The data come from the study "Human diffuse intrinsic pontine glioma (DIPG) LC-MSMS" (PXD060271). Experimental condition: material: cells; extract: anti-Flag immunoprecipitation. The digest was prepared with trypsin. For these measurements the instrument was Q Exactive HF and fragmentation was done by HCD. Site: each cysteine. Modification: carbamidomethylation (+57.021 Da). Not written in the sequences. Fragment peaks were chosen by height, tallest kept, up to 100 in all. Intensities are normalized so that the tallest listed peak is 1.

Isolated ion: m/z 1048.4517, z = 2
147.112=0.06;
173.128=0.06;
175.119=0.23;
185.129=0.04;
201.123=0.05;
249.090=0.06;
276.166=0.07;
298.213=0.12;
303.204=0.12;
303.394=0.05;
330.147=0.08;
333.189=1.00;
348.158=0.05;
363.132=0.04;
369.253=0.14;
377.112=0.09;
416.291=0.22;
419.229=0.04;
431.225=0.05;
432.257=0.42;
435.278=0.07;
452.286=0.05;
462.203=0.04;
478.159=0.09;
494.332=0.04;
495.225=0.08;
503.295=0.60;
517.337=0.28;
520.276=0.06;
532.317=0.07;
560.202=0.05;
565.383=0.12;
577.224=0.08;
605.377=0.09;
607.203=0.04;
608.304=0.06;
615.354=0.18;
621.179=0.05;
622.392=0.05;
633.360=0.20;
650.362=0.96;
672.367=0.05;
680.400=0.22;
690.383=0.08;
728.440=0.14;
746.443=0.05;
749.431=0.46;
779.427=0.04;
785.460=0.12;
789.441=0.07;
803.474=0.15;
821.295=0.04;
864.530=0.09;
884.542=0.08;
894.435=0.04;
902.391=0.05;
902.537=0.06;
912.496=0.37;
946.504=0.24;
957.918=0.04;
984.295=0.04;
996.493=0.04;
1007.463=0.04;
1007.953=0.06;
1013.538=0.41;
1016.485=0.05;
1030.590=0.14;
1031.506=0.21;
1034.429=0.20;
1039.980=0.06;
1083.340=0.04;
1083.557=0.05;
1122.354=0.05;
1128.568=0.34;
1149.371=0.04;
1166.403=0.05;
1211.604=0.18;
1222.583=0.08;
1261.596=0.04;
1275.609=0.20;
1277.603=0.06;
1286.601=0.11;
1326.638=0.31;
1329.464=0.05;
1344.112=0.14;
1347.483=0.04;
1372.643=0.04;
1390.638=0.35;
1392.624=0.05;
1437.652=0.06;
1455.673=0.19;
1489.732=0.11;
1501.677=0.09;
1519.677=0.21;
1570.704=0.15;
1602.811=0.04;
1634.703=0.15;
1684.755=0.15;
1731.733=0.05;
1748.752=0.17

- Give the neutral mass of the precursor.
  2094.889 Da; that is (m/z − 1.00728) times 2.

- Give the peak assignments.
  y1: 175.119
y2: 276.166
y3: 333.189
y4: 432.257
y5: 503.295
y6: 650.362
y7: 749.431
y8: 912.496
y9: 1013.538
y10: 1128.568
y11: 1275.609
y12: 1390.638
y13: 1519.677
y14: 1634.703
y15: 1748.752
b2: 201.123
b3: 348.158
b4: 462.203
b5: 577.224
b7: 821.295
b11: 1347.483
y11-CH4SO: 1211.604
y12-CH4SO: 1326.638
y13-CH4SO: 1455.673
y13-H2O: 1501.677
y14-CH4SO: 1570.704
y15-CH4SO: 1684.755
y15-NH3: 1731.733
b3-H2O: 330.147
b5-NH3: 560.202
b10-H2O: 1166.403
b11-H2O: 1329.464
a2: 173.128
TM[+15.9949] internal: 249.090
TM[+15.9949]N internal: 363.132
M[+15.9949]ND internal: 377.112
TM[+15.9949]ND internal: 478.159

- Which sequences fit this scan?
  VTM[+15.9949]NDEDM[+15.9949]DTYVFAVGTR
Assignment confidence: confident

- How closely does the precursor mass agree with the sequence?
  Compared with the calculated m/z (1048.4510), the error amounts to +0.7 ppm.